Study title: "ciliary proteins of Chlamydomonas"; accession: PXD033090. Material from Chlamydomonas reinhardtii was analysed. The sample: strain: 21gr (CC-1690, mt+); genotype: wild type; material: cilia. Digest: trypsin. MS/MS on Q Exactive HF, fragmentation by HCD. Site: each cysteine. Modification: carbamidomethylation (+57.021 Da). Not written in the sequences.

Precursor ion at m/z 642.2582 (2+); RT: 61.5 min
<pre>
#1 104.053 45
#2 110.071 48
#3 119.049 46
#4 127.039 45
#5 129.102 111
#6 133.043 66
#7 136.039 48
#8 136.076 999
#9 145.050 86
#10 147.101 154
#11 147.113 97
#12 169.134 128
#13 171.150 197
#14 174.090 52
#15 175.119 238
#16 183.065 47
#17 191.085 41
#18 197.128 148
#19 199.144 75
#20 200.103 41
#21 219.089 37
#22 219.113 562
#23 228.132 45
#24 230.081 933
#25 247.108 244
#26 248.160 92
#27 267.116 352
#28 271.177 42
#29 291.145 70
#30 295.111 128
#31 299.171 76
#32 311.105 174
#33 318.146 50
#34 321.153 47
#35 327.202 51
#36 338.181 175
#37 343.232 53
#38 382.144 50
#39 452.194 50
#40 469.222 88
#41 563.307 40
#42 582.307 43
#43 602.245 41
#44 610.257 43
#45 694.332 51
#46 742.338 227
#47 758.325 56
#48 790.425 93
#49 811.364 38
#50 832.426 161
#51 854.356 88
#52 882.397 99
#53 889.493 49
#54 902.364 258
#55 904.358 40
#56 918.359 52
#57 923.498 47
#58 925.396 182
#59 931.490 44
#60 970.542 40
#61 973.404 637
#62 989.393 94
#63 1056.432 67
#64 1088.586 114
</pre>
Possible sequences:
1) YM[Oxidation]ACCLMYR: very strong, 99%
Modifications: oxidation on M2
Calculated mass: 1282.4967 Da
Mass error: +4.0 ppm
Matched intensity: 40%
Bonds covered: 7 of 8
Measured neutral mass: 1282.502 Da
Peak labels: 104.053 -> imm. M; 133.043 -> imm. C(cam); 136.076 -> imm. Y; 175.119 -> y1; 247.108 -> b2-CH4SO; 311.105 -> b2; 318.146 -> b3-CH4SO; 321.153 -> y2-NH3; 338.181 -> y2; 382.144 -> b3; 452.194 -> y3-NH3; 469.222 -> y3; 582.307 -> y4; 610.257 -> precursor-CH4SO++; 742.338 -> y5; 902.364 -> y6; 973.404 -> y7